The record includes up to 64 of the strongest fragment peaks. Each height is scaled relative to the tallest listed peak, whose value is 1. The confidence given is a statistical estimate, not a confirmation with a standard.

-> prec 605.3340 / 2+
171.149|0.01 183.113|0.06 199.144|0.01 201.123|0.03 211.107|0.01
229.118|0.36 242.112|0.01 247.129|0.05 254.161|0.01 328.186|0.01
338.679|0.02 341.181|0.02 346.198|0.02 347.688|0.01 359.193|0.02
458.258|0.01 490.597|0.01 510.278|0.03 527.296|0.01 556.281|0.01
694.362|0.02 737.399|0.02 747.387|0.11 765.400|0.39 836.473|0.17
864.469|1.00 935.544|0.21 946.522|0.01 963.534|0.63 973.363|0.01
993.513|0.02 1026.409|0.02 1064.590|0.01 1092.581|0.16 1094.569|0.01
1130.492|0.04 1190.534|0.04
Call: RPQQPSAVVEV
Confidence: 0.99
Next best: none close
Modified residues: none; Theoretical neutral mass: 1208.6513 Da; Cleavages seen: 7 of 10; Organism: Homo sapiens; Neutral mass: 1208.653 Da; Order taken from the database: R1-P2, P5-S6
Assignments: {"y2": 247.13, "y3": 346.20, "b2": 254.16, "b4": 510.28, "b6": 694.36, "b6²⁺": 347.69, "b7": 765.40, "b8": 864.47, "b9": 963.53, "b10": 1092.58, "y2-H2O": 229.12, "y3-H2O": 328.19, "b6-H2O²⁺": 338.68, "b7-H2O": 747.39, "a8": 836.47, "a9": 935.54, "a10": 1064.59, "int(VV-CO)": 171.15, "int(VV)": 199.14}

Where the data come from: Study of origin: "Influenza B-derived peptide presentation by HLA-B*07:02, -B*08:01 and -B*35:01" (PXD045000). Organism: Homo sapiens. Conditions of this sample: strain: C1R.B*07:02; material: B-lymphoblastoid cells; genotype: transfected with HLA-B*07:02; treatment: uninfected; extract: HLA class I peptides immunopurified with W6/32 antibody; fraction: pool 2. The workflow contained no protease digestion step. Data acquired on Q Exactive.